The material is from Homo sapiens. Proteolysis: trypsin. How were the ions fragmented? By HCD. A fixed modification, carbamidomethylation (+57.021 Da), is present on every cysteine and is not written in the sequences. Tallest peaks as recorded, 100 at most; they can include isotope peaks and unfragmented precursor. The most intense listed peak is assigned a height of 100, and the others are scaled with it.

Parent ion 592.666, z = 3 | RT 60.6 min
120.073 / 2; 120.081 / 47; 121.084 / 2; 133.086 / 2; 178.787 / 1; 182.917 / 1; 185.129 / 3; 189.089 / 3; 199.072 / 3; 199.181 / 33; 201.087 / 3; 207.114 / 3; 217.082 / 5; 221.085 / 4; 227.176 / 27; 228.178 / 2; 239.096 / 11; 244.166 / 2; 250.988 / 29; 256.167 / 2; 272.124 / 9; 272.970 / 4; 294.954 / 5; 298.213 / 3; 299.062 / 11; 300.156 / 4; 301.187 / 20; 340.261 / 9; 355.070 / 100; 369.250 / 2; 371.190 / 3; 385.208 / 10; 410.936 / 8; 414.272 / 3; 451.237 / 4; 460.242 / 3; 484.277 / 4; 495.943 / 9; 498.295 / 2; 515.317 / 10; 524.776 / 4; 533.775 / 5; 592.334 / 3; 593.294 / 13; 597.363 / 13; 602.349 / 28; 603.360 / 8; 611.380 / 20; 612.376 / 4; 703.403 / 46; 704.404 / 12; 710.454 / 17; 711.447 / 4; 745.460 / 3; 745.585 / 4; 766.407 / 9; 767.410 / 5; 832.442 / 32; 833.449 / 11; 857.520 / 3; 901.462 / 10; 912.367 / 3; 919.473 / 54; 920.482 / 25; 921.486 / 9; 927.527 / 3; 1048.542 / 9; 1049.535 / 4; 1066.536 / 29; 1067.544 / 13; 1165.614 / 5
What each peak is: F immonium at 120.081; F immonium iso1 at 121.084; int(LA) at 185.129; int(TS) at 189.089; int(SE-18) at 199.072; a(2) at 199.181; int(AE) at 201.087; int(SE) at 217.082; b(2) at 227.176; b(2) iso1 at 228.178; y(2) at 244.166; int(LAA) at 256.167; int(AAE) at 272.124; int(LLA) at 298.213; int(AEV) at 300.156; y(3) at 301.187; b(3) at 340.261; int(LLAA) at 369.250; int(AAEV) at 371.190; int(LAAE) at 385.208; y(4) at 414.272; y(9)-18(2+) at 451.237; y(9)(2+) at 460.242; y(5)-17 at 498.295; y(5) at 515.317; y(10)-18(2+) at 524.776; y(10)(2+) at 533.775; y(6) at 602.349; b(6) at 611.380; y(7) at 703.403; y(7) iso1 at 704.404; b(7) at 710.454; y(15)-18(2+) at 766.407; y(8) at 832.442; y(8) iso1 at 833.449; b(8) at 857.520; y(9)-18 at 901.462; y(9) at 919.473; y(9) iso1 at 920.482; y(9) iso2 at 921.486; y(10)-18 at 1048.542; y(10) at 1066.536; y(10) iso1 at 1067.544; y(11) at 1165.614
Peptide candidates: {"LLLAAEVFSETSTLGPK": "near certain, 99%"}
Modifications: none; Share of listed intensity explained: 68%; Bonds covered: 12 of 16; Protein's organism: Homo sapiens